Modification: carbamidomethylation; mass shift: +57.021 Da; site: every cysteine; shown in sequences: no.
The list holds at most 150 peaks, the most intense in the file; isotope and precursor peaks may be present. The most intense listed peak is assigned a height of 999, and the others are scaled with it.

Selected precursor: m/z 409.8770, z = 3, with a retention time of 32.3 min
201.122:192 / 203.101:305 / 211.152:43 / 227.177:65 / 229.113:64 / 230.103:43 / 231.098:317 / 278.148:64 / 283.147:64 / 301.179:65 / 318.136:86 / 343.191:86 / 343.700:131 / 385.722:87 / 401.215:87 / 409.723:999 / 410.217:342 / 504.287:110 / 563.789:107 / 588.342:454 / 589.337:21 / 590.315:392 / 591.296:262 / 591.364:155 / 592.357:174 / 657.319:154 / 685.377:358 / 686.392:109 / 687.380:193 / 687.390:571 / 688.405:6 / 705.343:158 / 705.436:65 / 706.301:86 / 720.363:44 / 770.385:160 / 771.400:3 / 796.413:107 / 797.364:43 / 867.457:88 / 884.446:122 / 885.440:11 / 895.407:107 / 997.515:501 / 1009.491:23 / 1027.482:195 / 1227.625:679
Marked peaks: y2+ +MK at 278.148 | y5+ +NQH at 657.319 | y6+ +L at 770.385 | y7+ +N at 884.446 | y8+ +L at 997.515 | y9++ +E at 563.789 | b2+ +TE at 231.098 | a2+ at 203.101 | precursor+ at 1227.625
Best match: TELNLNQHMK
Probability: 0.99
Modified residues: none; Error: +1.2 ppm; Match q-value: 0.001; Observed mass: 1226.609 Da; Stretches of unproven order: N6-H8, M9-K10

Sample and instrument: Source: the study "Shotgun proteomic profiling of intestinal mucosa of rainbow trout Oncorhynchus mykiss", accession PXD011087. The origin of the sample is Oncorhynchus mykiss. The sample: material: posterior intestinal mucosa; treatment: mock exposure (sterile tryptic soya broth); time: 3 days post exposure; extract: FASP tryptic digest. Digestion: trypsin. The instrument in this experiment was TripleTOF 5600.